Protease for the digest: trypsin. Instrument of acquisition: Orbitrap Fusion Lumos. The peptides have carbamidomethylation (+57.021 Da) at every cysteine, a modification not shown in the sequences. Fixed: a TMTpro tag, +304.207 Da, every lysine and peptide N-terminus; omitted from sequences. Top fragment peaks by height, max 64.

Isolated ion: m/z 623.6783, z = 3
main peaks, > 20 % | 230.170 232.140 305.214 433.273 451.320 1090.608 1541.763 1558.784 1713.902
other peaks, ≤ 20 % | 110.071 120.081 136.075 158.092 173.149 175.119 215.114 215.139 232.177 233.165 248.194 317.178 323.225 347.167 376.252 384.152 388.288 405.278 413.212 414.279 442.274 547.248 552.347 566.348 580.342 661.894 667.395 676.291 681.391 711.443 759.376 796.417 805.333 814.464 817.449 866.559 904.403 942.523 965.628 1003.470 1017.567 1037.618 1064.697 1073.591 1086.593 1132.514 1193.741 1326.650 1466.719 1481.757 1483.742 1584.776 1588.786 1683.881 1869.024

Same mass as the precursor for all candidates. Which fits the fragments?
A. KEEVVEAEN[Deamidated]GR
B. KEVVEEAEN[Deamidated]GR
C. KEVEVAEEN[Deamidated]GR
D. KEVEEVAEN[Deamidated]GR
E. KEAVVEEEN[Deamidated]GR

B
In terms of matched b and y ions, the counts are 10 for A, 14 for B, 10 for C, 10 for D and 6 for E.

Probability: 0.99
Ions assigned:
158.092	y1-NH3
175.119	y1
215.114	y2-NH3
232.140	y2
305.214	whole tag
347.167	y3
547.248	y5
661.894	b6^2
676.291	y6
805.333	y7
866.559	b2
904.403	y8
965.628	b3
1003.470	y9
1064.697	b4
1132.514	y10
1193.741	b5
1869.024	precursor